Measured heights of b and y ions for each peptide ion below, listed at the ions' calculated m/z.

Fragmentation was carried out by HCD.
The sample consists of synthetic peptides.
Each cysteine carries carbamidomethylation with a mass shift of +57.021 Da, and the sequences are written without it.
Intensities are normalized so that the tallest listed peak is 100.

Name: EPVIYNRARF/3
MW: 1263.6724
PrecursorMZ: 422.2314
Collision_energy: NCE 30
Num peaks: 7
166.086 3 y1
332.188 8 y5 2+
413.720 88 y6 2+
470.262 100 y7 2+
519.796 79 y8 2+
549.326 6 y4
568.322 3 y9 2+

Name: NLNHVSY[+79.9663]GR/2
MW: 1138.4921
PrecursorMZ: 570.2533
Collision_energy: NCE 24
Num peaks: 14
175.119 2 y1
228.134 31 b2
232.140 4 y2
342.177 8 b3
399.668 25 y6 2+
456.690 100 y7 2+
475.170 7 y3
479.236 28 b4
513.232 27 y8 2+
578.305 35 b5
661.271 53 y5
665.337 6 b6
798.329 41 y6
912.372 32 y7

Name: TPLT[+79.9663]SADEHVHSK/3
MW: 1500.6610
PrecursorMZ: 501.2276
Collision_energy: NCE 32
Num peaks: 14
147.113 92 y1
199.108 100 b2
234.145 72 y2
304.169 34 y5 2+
312.192 20 b3
368.690 45 y6 2+
371.204 39 y3
461.723 17 y8 2+
470.272 48 y4
505.239 45 y9 2+
607.331 19 y5
736.374 16 y6
766.302 22 b7
851.401 20 y7

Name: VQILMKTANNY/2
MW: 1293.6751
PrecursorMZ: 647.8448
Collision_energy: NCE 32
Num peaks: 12
182.081 13 y1
228.134 100 b2
296.124 4 y2
341.218 22 b3
410.167 2 y3
454.302 4 b4
582.252 4 y5
710.347 15 y6
841.387 18 y7
954.471 21 y8
999.566 5 b9
1067.555 19 y9

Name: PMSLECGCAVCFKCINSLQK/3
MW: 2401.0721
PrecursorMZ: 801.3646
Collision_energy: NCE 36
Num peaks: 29
147.113 47 y1
229.101 93 b2
275.171 42 y2
316.133 100 b3
388.255 23 y3
429.217 12 b4
475.287 28 y4
558.259 26 b5
589.330 46 y5
649.323 7 y10 2+
698.857 7 y11 2+
702.414 23 y6
718.290 12 b6
842.902 11 y14 2+
850.840 7 b14 2+
862.445 51 y7
907.382 7 b15 2+
922.917 11 y15 2+
935.342 14 b8
987.439 14 y16 2+
990.540 37 y8
1006.379 16 b9
1087.497 7 y18 2+
1105.448 12 b10
1137.609 30 y9
1153.017 7 y19 2+
1297.639 49 y10
1396.708 16 y11
1467.745 14 y12

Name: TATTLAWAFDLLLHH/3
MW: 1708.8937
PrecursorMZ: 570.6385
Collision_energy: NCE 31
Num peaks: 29
156.077 59 y1
173.092 100 b2
260.156 2 y4 2+
274.140 12 b3
293.136 56 y2
316.698 6 y5 2+
374.211 4 y6 2+
375.187 2 b4
406.220 49 y3
447.745 13 y7 2+
483.264 7 y8 2+
488.271 4 b5
519.304 44 y4
559.309 6 b6
576.303 19 y9 2+
611.822 16 y10 2+
632.388 34 y5
668.364 10 y11 2+
718.888 4 y12 2+
745.388 4 b7
747.415 55 y6
769.412 6 y13 2+
816.425 3 b8
894.483 56 y7
965.520 57 y8
1078.520 1 b10
1151.600 28 y9
1222.637 18 y10
1335.721 3 y11

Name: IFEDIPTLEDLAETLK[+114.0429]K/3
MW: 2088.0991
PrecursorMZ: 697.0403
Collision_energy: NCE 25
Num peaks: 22
147.113 8 y1
261.160 41 b2
389.251 13 y2
390.202 5 b3
502.335 12 y3
505.229 28 b4
603.382 14 y4
618.313 30 b5
687.877 4 y11 2+
732.425 35 y5
736.404 100 y12 2+
792.946 16 y13 2+
803.462 39 y6
850.459 12 y14 2+
914.981 74 y15 2+
916.546 7 y7
929.498 4 b8
988.515 26 y16 2+
1031.573 16 y8
1160.616 11 y9
1173.567 18 b10
1471.800 8 y12